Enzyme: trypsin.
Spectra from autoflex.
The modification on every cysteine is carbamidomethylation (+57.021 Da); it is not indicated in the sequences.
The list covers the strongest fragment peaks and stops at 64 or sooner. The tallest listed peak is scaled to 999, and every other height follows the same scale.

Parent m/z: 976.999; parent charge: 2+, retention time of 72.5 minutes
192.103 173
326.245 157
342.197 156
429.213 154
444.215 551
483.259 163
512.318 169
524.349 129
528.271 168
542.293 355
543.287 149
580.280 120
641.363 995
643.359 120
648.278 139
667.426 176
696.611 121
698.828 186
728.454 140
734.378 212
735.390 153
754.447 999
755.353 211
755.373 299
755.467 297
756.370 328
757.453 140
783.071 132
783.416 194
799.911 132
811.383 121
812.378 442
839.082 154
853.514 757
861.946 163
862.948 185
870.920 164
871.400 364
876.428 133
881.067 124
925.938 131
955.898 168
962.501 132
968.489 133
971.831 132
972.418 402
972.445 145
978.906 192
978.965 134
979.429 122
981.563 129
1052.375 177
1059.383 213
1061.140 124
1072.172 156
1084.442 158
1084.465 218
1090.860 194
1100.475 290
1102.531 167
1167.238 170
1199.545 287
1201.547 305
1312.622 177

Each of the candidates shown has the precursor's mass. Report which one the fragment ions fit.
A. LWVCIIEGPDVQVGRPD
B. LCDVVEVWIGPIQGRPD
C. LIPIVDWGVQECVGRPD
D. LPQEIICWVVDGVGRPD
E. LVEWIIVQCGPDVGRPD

LVEWIIVQCGPDVGRPD (E). Count the b and y ions that match: 3 for A, 2 for B, 3 for C, 3 for D and 16 for E.

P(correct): 99%
Annotation:
m/z 326.245: int. IIV
m/z 342.197: b3
m/z 429.213: int. EWI
m/z 444.215: y4
m/z 512.318: int. WIIV
m/z 528.271: b4
m/z 542.293: int. EWII
m/z 543.287: y5
m/z 641.363: b5
m/z 754.447: b6
m/z 755.373: y7
m/z 812.378: y8
m/z 853.514: b7
m/z 861.946: b15^2
m/z 870.920: y15^2
m/z 968.489: prec-NH3^2
m/z 972.418: y9
m/z 981.563: b8
m/z 1100.475: y10
m/z 1199.545: y11
m/z 1312.622: y12